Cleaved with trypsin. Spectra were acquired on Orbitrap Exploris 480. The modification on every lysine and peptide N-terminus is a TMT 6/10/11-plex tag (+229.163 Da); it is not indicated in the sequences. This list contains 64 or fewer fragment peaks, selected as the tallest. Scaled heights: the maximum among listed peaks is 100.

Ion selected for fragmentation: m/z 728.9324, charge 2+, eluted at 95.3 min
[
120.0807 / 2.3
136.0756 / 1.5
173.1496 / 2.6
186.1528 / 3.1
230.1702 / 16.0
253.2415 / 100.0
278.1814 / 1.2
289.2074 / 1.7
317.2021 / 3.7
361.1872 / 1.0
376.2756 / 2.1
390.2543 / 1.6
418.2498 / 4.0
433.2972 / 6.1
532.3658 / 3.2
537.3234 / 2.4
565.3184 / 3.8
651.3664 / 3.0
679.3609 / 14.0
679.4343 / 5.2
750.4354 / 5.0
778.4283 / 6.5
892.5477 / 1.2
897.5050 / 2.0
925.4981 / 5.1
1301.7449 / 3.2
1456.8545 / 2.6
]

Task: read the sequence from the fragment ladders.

The 2+ precursor at m/z 728.9324 corresponds to a neutral mass of 1455.850 Da.

Reading the y ions from the C-terminus, with water plus a proton (19.018) as the start:
y1 376.2756: +357.2578 = K(+229.16)
y2 433.2972: +57.0216 = G
y3 532.3658: +99.0686 = V
y4 679.4343: +147.0685 = F
y6 892.5477: +213.1134 = a mass that would fit G + R, or N + V
From the last y ion to the intact peptide (MH+): 564.31 = residues not identified by this step

b series, N-terminal residue first, counted from a proton (1.007):
b1 317.2021: +316.1948 = S with the terminal +229.16
b2 418.2498: +101.0477 = T
b3 565.3184: +147.0686 = F
b4 679.3609: +114.0425 = N
b5 778.4283: +99.0674 = V
b6 925.4981: +147.0698 = F
From the last b ion up to MH+ less water: 513.35 = a mass that would fit K(+229.16) + R

The peptide matched here is STFNVFVGK; its mass is calculated as 1455.849 Da.

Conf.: very strong
Labelled peaks:
  120.0807 imm(F)
  230.1702 whole tag
  289.2074 a1
  317.2021 b1
  361.1872 internal-FNV
  376.2756 y1
  390.2543 a2
  418.2498 b2
  433.2972 y2
  532.3658 y3
  537.3234 a3
  565.3184 b3
  651.3664 a4
  679.3609 b4
  679.4343 y4
  750.4354 a5
  778.4283 b5
  892.5477 y6
  897.5050 a6
  925.4981 b6
  1456.8545 precursor